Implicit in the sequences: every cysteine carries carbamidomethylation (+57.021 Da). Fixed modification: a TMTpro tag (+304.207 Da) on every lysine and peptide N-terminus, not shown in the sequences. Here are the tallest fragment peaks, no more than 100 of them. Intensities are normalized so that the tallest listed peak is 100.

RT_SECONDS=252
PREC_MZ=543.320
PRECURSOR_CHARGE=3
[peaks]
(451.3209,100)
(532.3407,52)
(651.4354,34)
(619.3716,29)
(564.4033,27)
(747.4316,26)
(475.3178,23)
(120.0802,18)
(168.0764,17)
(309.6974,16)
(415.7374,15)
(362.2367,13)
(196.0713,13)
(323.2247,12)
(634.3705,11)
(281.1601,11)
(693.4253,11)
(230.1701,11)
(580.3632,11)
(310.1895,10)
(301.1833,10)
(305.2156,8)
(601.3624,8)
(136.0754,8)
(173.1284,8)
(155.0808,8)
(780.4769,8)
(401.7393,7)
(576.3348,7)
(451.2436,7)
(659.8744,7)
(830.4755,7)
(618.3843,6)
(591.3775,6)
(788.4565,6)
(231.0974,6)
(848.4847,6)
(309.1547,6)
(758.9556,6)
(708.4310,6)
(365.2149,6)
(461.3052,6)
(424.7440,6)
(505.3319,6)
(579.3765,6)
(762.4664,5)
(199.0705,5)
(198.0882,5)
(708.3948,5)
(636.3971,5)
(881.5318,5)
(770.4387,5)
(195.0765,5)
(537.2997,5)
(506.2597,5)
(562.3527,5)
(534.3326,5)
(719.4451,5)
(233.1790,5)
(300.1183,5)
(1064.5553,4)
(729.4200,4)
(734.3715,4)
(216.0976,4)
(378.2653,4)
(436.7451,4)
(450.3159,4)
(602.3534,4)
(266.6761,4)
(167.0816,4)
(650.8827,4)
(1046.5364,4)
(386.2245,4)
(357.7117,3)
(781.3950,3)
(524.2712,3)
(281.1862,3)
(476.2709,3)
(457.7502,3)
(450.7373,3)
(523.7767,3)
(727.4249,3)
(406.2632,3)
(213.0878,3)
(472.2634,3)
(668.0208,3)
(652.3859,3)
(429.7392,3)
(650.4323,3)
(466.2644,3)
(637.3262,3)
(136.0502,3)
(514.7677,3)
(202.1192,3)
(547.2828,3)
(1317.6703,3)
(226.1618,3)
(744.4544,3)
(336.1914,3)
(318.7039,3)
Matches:
- GLGSQTESLK [0.99]
Share of listed intensity explained: 47%
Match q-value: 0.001
Organism: Homo sapiens
Residues whose order the peaks leave open: none
Interpreted peaks: {"y1 +K": 451.3209, "y1++": 226.1618, "y2 +L": 564.4033, "y3 +S": 651.4354, "y4 +E": 780.4769, "y5 +T": 881.5318, "b1 +G": 362.2367, "b2 +L": 475.3178, "b3 +G": 532.3407, "b4 +S": 619.3716, "b5 +Q": 747.4316, "b6 +T": 848.4847, "b8 +ES": 1064.5553, "y4-H2O": 762.4664, "b4-H2O": 601.3624, "b5-H2O": 729.4200, "b6-H2O": 830.4755, "b8-H2O": 1046.5364, "a4": 591.3775, "internal-SQ-H2O": 198.0882, "internal-TE-H2O": 213.0878, "internal-SQ": 216.0976, "internal-TE": 231.0974, "tag ion": 305.2156}

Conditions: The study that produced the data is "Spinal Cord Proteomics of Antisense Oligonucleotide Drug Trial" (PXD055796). The sample comes from Homo sapiens. Conditions of this sample: run type: fraction series; material: spinal cord tissue; extract: high-pH reversed-phase peptide fraction; fraction: 86. Peptides were produced with trypsin as the protease. Which instrument and fragmentation? Orbitrap Astral and HCD.